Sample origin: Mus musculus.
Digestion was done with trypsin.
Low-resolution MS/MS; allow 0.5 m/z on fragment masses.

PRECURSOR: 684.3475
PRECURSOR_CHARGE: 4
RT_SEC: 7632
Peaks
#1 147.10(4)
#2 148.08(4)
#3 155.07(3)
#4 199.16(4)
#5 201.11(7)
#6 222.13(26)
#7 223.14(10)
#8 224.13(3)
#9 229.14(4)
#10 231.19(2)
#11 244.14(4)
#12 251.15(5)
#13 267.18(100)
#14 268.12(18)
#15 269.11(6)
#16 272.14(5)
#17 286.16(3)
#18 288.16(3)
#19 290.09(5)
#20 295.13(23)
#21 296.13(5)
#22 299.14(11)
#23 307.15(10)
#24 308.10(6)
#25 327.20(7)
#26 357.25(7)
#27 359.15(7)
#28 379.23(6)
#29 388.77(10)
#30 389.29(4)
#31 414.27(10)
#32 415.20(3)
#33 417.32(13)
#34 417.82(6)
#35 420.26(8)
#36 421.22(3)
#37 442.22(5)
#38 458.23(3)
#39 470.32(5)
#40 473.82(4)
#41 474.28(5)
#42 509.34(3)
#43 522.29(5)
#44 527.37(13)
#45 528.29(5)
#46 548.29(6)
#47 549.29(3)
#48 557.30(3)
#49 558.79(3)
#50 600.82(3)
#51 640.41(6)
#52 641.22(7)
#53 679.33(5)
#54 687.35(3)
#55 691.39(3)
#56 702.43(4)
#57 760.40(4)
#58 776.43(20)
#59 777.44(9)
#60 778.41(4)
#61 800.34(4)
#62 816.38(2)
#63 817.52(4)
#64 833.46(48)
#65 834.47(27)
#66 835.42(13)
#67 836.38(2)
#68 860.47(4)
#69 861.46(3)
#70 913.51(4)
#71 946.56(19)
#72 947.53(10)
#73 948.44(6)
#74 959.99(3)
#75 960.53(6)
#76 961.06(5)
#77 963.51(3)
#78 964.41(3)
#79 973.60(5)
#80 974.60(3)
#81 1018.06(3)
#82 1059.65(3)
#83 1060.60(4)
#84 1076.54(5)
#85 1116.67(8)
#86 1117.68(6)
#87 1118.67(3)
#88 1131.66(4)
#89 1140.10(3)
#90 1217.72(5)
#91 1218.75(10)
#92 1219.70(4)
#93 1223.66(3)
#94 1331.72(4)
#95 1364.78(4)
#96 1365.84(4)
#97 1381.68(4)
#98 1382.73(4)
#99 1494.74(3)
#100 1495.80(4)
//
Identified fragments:
147.10: y1 +K
307.15: y2 +C[+57.0215]
420.26: y3 +I
548.29: y4 +K
679.33: y5 +M
776.43: y6 +P
388.77: y6++
833.46: y7 +G
417.32: y7++
946.56: y8 +I
1059.65: y9 +L
1116.67: y10 +G
1217.72: y11 +T
1364.78: y12 +F
295.13: b2 +MY
458.23: b3 +Y
816.38: b7
913.51: b8 +P
290.09: y2-NH3
267.18: a2
421.22: y3 isotope
549.29: y4 isotope
777.44: y6 isotope
834.47: y7 isotope
947.53: y8 isotope
1117.68: y10 isotope
1365.84: y12 isotope
Best match: MYYSGVDPTKDIFTGLIGPMKIC[+57.0215]K [99%]
Chemical formula: C124H196N28O35S3
Mass error: +1.1 ppm
Cleavages seen: 16 of 23
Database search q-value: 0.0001
Organism: Mus musculus
Neutral mass: 2733.361 Da